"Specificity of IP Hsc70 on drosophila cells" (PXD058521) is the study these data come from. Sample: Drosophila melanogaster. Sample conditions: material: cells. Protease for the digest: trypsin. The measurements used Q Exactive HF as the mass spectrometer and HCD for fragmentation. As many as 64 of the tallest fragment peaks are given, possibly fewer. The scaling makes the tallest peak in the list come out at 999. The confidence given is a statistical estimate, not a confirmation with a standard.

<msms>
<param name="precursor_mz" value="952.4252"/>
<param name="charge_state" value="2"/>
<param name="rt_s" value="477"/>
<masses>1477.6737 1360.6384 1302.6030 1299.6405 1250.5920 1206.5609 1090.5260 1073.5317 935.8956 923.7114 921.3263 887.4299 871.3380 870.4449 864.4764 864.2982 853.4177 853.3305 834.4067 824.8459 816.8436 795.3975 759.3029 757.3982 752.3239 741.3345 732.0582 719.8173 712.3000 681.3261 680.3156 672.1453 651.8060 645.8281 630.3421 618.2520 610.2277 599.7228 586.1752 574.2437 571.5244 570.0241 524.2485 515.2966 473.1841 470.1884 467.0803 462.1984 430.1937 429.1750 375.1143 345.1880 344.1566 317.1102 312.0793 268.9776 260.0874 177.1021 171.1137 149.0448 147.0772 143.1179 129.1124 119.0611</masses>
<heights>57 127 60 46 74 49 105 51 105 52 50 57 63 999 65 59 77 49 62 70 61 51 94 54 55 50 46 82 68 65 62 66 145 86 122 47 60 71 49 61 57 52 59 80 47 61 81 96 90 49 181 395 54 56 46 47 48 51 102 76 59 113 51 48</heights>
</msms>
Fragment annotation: 345.19 y3+, 515.30 y5+, 757.40 y8+, 870.44 y9+, 1090.53 y11+, 1302.60 y13+, 651.81 y13++, 680.32 y14++, 171.11 b2+, 430.19 b5+, 871.34 b10+, 853.42 y9-NH3+, 853.33 b10-H2O+, 143.12 a2+, 260.09 internal SGD, 375.11 internal SGDD, 129.11 imm. R
Interpretation: GLSGDDGPDGYP(ox)GANGLP(ox)GR (medium)
Precursor neutral mass: 1902.836 Da